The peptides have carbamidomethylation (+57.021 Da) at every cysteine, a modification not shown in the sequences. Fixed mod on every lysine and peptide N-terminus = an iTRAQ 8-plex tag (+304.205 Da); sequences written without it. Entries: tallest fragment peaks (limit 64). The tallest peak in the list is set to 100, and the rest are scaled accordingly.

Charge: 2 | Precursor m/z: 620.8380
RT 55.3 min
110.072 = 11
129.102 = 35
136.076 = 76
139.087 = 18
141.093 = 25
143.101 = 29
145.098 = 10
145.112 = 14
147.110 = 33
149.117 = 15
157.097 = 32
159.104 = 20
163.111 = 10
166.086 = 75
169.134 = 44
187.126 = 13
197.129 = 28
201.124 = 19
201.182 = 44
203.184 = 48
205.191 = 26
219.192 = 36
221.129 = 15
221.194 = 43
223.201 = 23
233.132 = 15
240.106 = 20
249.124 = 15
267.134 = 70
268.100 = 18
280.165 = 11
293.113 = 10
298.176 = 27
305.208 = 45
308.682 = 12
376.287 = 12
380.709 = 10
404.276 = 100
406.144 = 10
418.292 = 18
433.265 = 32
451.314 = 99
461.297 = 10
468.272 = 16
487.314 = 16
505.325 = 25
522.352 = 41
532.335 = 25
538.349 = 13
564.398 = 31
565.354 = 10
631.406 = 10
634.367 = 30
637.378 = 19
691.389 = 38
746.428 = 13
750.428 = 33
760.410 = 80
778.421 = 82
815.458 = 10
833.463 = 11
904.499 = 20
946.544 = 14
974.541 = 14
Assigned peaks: 166.086 = y1 +F; 267.134 = y2 +T; 404.276 = b1 +V; 505.325 = b2 +T; 634.367 = b3 +E; 691.389 = b4 +G; 778.421 = b5 +S; 974.541 = b7 +PV; 249.124 = y2-H2O; 487.314 = b2-H2O; 760.410 = b5-H2O; 376.287 = a1; 750.428 = a5; 946.544 = a7; 280.165 = internal PVT-H2O; 298.176 = internal PVT
What it could be:
1) VTEGSPVTF - very high, 99%
Calculated mass: 1239.6654 Da; Precursor error: -3.2 ppm; Bonds covered: 7 of 8; Observed mass: 1239.661 Da; Residues whose order the peaks leave open: P6-V7

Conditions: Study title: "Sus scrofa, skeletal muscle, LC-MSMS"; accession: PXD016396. Sample source (organism): Sus scrofa domesticus. Conditions of this sample: run type: fraction series; strain: Duroc x Landrace x Large White crossbred; material: longissimus dorsi skeletal muscle; multiplexed diets: control (1.31% lysine), lysine deficiency (0.83% lysine), lysine rescue, pooled reference; fraction: 12. Digestion was done with trypsin. Instrument used: Orbitrap Fusion. Fragmentation used: HCD.